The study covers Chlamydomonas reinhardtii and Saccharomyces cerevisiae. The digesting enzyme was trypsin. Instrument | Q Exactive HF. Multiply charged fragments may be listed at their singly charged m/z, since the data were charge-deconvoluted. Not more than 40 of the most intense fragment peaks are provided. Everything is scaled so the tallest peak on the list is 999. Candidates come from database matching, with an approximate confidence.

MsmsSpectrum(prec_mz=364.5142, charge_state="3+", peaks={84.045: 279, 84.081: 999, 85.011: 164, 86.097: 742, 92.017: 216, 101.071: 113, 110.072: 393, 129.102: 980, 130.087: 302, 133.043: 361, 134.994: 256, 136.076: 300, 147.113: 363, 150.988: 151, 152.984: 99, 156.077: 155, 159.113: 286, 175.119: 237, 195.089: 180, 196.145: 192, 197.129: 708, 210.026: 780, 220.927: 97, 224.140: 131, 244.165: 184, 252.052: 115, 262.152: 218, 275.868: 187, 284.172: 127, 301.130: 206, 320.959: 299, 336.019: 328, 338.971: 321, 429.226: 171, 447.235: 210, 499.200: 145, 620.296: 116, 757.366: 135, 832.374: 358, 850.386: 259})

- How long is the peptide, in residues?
  Residue count: 8.

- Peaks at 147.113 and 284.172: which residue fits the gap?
  The two peaks differ by 137.059; this matches histidine (H), residue mass 137.059.

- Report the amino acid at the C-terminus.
  Lysine, K.

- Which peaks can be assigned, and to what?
  y1 = 147.11, y2 = 284.17, y3 = 447.24, y6 = 850.39, y1-H2O = 129.10, y1-NH3 = 130.09, y3-H2O = 429.23, y6-H2O = 832.37, b2-H2O = 224.14, b4-H2O = 499.20, a1 = 101.07, imm(Q-NH3) = 84.05, imm(K-NH3) = 84.08, imm(L/I) = 86.10, imm(H) = 110.07, imm(C(cam)) = 133.04, imm(Y) = 136.08

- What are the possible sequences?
  QLC(cam)DKYHK, secure, 99%

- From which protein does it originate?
  Methionine--tRNA ligase, cytoplasmic (MES1, P00958, Saccharomyces cerevisiae), residues 263 to 270.

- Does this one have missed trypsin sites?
  1 left uncut: after K5.

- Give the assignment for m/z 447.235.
  mz=447.235; ion=y3; description=the last 3 residues (YHK), charge 1+